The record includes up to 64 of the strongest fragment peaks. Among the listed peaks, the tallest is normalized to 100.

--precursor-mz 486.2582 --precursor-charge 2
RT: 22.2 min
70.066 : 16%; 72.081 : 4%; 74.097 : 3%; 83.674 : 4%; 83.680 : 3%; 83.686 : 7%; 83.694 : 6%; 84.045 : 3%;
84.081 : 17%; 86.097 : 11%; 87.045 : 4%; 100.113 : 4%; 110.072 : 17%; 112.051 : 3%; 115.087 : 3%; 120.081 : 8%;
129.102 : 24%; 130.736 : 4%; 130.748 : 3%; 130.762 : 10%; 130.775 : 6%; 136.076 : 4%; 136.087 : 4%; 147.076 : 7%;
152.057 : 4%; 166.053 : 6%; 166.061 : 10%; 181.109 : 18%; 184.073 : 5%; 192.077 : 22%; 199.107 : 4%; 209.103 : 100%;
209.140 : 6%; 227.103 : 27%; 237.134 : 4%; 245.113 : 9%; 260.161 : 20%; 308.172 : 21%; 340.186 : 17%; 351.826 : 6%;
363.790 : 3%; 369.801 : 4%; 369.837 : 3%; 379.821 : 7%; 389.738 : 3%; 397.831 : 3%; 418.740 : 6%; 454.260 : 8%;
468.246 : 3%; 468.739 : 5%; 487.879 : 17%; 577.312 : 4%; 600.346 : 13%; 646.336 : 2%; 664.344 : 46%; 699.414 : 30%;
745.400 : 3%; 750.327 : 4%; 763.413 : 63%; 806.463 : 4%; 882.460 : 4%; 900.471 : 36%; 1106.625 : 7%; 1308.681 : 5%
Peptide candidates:
  AHVSGRVVM(+15.99) (prob. 99%)
Molecular formula: C40H70N14O12S | Error: +0.0 ppm | Explained intensity: 53% | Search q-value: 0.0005 | Protein: AP-2 complex subunit mu (AP2M1, Q96CW1) | Location: 194-202 | Taxon: Homo sapiens | Precursor neutral mass: 970.502 Da | Residues the ladder does not order: G5-V8
Fragment matches:
V immonium: 72.081
H immonium: 110.072
y1: 166.053
a2: 181.109
b2: 209.103
int(HV-CO): 209.140
int(HV): 237.134
b3: 308.172
precursor-CH4SO^2: 454.260
y5: 577.312
y6-CH4SO: 600.346
y6-H2O: 646.336
y6: 664.344
y7-CH4SO: 699.414
y7-H2O: 745.400
y7: 763.413
b8: 806.463
y8-H2O: 882.460
y8: 900.471

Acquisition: Sample from Homo sapiens. Recorded for this sample: material: lung tumor tissue; clinical group: non-small cell lung carcinoma; extract: MHC class I immunoprecipitation (W6/32), eluted peptides. These are peptides measured without any protease digest. Measured on orbitrap.